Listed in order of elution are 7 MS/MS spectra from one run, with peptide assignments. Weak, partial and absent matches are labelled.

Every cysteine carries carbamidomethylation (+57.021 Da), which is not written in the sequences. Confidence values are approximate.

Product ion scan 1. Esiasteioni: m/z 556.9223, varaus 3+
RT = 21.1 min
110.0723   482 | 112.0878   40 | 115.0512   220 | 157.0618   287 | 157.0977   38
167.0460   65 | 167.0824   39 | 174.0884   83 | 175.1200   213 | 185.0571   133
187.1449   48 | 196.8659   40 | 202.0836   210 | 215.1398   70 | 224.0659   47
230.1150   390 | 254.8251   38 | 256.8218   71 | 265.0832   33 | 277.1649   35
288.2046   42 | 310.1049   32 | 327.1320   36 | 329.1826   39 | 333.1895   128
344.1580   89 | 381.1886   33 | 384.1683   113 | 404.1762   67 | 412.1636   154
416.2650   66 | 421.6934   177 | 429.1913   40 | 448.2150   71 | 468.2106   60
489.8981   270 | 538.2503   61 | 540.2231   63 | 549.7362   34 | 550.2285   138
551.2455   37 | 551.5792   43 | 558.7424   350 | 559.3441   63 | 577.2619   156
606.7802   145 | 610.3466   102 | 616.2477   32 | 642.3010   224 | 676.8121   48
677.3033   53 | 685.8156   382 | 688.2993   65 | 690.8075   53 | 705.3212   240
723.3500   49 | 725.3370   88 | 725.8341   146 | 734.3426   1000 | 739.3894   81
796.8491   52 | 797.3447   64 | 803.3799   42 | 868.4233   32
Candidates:
#1 SNPSAHNAEEGHQLR + a sodium ion in place of a proton (+21.982 Da) (site open) | strong
Peaks accounted for: immonium H = 110.07, immonium R-17 = 112.09, a2 = 174.09, y1 = 175.12, b2-17 = 185.06, b2 = 202.08, y4^2 = 277.16, y2 = 288.20, y3 = 416.27, y13^3 = 489.90, y9^2 = 538.25, p-17^3 = 551.25, p-17^3 13C = 551.58, y10^2 = 606.78, y5 = 610.35, y11^2 = 642.30, y12-18^2 = 676.81, y12-17^2 = 677.30, y12^2 = 685.82, y13-18^2 = 725.34, y13-17^2 = 725.83, y13^2 = 734.34, y6 = 739.39

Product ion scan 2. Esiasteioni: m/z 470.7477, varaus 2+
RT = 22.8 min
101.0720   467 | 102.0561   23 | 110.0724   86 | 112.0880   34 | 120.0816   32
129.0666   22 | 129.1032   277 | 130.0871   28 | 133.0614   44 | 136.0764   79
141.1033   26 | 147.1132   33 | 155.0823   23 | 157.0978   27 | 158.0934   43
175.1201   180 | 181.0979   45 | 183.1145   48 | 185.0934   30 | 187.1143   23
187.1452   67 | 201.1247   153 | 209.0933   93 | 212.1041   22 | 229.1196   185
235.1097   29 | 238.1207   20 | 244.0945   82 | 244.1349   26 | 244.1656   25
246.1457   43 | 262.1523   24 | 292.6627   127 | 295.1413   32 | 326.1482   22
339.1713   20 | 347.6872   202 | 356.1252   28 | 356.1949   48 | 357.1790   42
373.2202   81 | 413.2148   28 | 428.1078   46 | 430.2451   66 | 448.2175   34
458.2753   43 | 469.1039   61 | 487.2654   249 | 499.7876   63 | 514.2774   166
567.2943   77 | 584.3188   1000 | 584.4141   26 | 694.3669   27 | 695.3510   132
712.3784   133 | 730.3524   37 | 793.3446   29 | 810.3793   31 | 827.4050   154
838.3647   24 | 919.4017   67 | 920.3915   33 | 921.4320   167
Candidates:
#1 IDQPGGPTR | very strong
Peaks accounted for: immonium Q = 101.07, immonium R-17 = 112.09, int(PG) = 155.08, y1-17 = 158.09, y1 = 175.12, a2 = 201.12, int(PGG) = 212.10, b2 = 229.12, int(DQ) = 244.09, y5^2 = 244.13, y6^2 = 292.66, b3-18 = 339.17, y7-18^2 = 347.69, y3-17 = 356.19, b3 = 357.18, y3 = 373.22, y4-17 = 413.21, y4 = 430.25, y5 = 487.27, y6-17 = 567.29, y6 = 584.32, y7-18 = 694.37, y7-17 = 695.35, y7 = 712.38, y8-17 = 810.38, y8 = 827.41

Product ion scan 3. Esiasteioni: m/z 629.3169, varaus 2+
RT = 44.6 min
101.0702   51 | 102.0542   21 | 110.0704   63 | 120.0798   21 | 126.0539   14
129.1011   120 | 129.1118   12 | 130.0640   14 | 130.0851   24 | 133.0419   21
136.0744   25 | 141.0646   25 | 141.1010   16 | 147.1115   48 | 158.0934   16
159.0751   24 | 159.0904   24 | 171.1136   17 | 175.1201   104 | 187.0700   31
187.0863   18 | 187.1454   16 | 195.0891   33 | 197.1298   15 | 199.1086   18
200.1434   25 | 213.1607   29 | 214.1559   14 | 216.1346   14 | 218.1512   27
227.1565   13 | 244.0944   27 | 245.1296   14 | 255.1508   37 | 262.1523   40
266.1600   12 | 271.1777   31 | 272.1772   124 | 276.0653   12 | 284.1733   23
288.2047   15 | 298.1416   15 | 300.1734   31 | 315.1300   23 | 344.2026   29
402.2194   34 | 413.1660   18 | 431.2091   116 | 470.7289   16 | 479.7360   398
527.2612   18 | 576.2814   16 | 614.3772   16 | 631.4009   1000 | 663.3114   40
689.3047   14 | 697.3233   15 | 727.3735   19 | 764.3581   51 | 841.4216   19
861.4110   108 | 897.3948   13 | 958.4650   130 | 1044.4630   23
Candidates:
#1 WIPPTSGQESR | very strong
Peaks accounted for: immonium Q = 101.07, immonium E = 102.05, y1-17 = 158.09, immonium W = 159.09, y1 = 175.12, y2 = 262.15, a2 = 272.18, b2 = 300.17, int(GQE) = 315.13, y8^2 = 431.21, y9-18^2 = 470.73, y9^2 = 479.74, y5 = 576.28, y6 = 663.31, y7 = 764.36, y8 = 861.41, y9 = 958.47

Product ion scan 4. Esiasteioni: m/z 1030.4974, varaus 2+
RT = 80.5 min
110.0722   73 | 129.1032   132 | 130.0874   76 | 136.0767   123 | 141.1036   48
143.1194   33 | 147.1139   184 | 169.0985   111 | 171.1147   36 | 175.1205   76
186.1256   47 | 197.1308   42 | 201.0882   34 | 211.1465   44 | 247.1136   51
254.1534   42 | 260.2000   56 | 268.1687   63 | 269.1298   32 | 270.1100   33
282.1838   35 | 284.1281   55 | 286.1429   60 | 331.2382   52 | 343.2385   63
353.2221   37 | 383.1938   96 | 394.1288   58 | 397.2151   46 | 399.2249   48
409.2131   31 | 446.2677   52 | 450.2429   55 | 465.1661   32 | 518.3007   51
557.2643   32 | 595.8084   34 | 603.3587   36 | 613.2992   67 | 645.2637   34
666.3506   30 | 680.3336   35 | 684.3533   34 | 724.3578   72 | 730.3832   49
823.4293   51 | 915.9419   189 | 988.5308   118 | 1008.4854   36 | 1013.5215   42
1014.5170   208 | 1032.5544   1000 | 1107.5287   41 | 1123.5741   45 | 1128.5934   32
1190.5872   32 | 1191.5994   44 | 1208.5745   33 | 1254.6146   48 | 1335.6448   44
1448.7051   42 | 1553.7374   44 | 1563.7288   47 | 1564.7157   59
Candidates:
#1 IDPAVDGHMNSVVYDDAIK isolated at M+1 | very strong
Peaks accounted for: immonium H = 110.07, y1-18 = 129.10, y1-17 = 130.09, immonium Y = 136.08, y1 = 147.11, y2 = 260.20, int(PAV) = 268.17, int(DPA) = 284.13, int(AVD) = 286.14, y3 = 331.24, int(DPAV) = 383.19, int(YDD) = 394.13, b4 = 397.22, y4 = 446.27, int(YDDA) = 465.17, y6 = 724.36, y7 = 823.43, y17^2 = 915.94, y10 = 1123.57, y11 = 1254.61, b13 = 1335.64, y13 = 1448.71, y14 = 1563.73

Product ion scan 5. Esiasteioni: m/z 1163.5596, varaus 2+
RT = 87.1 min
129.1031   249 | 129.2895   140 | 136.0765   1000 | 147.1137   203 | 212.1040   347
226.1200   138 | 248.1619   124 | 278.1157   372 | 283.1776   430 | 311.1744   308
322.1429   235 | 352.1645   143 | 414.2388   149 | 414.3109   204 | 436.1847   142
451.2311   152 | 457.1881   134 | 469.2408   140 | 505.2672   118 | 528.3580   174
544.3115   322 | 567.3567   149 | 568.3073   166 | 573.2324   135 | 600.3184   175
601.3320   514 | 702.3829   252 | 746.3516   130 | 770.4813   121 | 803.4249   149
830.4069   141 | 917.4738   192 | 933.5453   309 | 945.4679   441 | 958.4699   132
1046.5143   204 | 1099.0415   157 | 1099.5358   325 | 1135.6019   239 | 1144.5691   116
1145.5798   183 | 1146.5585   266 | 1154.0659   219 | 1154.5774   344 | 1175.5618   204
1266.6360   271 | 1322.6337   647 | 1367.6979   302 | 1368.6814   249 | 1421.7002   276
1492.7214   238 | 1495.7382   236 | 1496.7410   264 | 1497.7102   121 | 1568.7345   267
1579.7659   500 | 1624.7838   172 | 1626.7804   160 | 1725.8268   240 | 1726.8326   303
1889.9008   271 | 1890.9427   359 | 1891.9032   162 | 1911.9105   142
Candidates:
#1 SAYNPGGVSAVFEENTTGPQATK isolated at M+1 | very strong
Peaks accounted for: y1-18 = 129.10, immonium Y = 136.08, y1 = 147.11, int(NP) = 212.10, int(PQ) = 226.12, y2 = 248.16, int(YN) = 278.12, int(PGGV) = 311.17, b3 = 322.14, b4 = 436.18, int(PGGVSA) = 469.24, y5 = 544.31, b6-17 = 573.23, y6 = 601.33, y7 = 702.38, b8 = 746.35, y8 = 803.42, y9 = 917.47, y19^2 = 945.47, y10 = 1046.51, p-18^2 = 1154.07, p-18^2 13C = 1154.58, y11 = 1175.56, y12 = 1322.63, y13 = 1421.70, y14 = 1492.72, y15 = 1579.77

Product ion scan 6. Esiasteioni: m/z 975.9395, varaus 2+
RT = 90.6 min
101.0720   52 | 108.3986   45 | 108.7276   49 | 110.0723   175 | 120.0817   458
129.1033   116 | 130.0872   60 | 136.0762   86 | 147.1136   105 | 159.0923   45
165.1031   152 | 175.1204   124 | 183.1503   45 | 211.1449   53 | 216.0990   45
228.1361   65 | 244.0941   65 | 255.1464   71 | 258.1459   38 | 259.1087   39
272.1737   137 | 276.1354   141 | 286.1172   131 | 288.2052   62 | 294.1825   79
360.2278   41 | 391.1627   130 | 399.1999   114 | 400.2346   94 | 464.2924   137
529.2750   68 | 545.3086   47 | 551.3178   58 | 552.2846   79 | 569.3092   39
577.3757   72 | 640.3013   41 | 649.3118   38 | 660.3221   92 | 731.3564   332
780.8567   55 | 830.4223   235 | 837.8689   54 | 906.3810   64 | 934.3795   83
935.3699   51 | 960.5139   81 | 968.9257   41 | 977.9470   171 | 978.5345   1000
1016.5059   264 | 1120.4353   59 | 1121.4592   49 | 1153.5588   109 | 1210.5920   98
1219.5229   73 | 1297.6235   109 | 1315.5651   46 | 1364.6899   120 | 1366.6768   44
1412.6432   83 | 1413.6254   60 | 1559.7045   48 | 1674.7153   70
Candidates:
#1 FQDFDSGHWVAMEQPR isolated at M+1 | very strong
Peaks accounted for: immonium Q = 101.07, immonium H = 110.07, immonium F = 120.08, immonium W = 159.09, y1 = 175.12, int(QD-28) = 216.10, int(QD) = 244.09, y2-17 = 255.15, b2-17 = 259.11, y2 = 272.17, b2 = 276.14, b3 = 391.16, y3 = 400.23, y4 = 529.28, y11-18^2 = 640.30, y11^2 = 649.31, y5 = 660.32, y6 = 731.36, y7 = 830.42, y14^2 = 837.87, a8 = 906.38, b8 = 934.38, y8 = 1016.51, b9 = 1120.44, y9 = 1153.56, y10 = 1210.59, b10 = 1219.52, y11 = 1297.62, y12 = 1412.64, y13 = 1559.70, y14 = 1674.72

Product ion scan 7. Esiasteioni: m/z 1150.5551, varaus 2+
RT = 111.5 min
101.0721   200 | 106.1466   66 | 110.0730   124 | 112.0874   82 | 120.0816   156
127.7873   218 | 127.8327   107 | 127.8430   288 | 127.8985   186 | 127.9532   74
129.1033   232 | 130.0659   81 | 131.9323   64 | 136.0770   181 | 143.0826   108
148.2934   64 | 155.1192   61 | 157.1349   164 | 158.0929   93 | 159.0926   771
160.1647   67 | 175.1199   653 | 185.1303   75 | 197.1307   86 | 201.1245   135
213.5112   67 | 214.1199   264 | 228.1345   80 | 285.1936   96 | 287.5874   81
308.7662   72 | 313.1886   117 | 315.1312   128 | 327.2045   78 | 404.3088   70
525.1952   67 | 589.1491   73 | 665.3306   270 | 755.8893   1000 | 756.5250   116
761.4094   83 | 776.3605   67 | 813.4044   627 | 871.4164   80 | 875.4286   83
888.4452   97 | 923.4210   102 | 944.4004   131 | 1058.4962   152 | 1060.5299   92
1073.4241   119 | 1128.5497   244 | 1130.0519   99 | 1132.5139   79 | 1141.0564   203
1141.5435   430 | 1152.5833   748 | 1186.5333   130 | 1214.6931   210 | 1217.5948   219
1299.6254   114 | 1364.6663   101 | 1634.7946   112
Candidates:
#1 AAAVLSGAQDDIIENCYQFGR isolated at M+2 | moderate
Peaks accounted for: immonium Q = 101.07, immonium R-17 = 112.09, immonium F = 120.08, immonium Y = 136.08, b2 = 143.08, y1-17 = 158.09, y1 = 175.12, b3 = 214.12, a4 = 285.19, b4 = 313.19, y7 = 944.40, y9 = 1186.53, y10 = 1299.63

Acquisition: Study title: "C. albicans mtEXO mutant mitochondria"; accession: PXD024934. The sample was taken from Candida albicans. Sample conditions: material: isolated mitochondria; extract: FASP trypsin digest. The protein sample was treated with trypsin for digestion. Which instrument and fragmentation? LTQ Orbitrap Elite and HCD.